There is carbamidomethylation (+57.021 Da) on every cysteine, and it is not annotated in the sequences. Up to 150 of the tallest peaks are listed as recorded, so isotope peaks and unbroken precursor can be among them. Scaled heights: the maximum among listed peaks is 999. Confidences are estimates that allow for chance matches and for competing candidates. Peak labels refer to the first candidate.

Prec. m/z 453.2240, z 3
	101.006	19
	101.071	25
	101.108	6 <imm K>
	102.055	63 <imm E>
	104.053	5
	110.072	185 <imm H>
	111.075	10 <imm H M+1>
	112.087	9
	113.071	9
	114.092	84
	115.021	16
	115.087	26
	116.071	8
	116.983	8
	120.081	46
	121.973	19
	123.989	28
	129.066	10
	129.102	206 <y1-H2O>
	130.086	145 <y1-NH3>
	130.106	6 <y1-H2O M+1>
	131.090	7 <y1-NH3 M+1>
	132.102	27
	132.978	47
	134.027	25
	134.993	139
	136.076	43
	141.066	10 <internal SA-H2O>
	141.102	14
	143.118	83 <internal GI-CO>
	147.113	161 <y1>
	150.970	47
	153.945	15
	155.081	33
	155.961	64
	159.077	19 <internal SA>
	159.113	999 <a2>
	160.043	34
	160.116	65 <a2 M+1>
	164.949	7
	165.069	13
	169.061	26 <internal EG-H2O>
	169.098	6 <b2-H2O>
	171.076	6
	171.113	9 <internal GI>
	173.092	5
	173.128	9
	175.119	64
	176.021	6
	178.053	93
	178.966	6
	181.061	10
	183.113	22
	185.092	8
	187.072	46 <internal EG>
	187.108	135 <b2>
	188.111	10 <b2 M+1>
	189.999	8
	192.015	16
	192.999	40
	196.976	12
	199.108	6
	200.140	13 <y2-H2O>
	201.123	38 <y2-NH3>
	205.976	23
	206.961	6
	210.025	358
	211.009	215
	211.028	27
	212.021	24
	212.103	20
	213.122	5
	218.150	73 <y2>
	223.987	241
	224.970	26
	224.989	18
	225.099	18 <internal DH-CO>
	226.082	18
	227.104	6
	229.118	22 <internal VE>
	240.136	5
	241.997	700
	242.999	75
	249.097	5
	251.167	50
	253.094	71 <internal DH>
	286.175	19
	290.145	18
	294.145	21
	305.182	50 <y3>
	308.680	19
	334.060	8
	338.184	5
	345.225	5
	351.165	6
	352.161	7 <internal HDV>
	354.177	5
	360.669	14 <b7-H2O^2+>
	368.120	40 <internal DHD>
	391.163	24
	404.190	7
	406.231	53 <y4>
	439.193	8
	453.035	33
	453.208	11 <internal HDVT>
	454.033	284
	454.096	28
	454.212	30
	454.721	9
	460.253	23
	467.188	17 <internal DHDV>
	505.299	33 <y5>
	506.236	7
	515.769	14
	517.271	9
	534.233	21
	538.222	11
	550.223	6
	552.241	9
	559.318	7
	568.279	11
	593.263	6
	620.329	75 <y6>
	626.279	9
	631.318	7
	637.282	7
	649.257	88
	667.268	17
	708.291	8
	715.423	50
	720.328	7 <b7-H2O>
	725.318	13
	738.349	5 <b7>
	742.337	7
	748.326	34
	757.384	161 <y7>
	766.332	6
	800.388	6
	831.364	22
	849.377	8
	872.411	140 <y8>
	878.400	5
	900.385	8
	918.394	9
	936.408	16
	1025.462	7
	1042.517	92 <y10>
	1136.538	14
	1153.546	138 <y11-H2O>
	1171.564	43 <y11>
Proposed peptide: SVEGIDHDVTSAK
Confidence in the match: very high
Competing matches: none
Mods: none | Monoisotopic mass: 1356.6521 Da | Share of listed intensity explained: 46% | Backbone bonds with an ion: 10 of 12 | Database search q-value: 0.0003 | From protein: Carboxypeptidase E (CPE, P16870) | Precursor neutral mass: 1356.650 Da

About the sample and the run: Taxon: Homo sapiens. The sample was digested using trypsin. The mass spectrometer used for acquisition was Q Exactive Plus. The software merged each recognised isotope cluster into one peak at charge 1.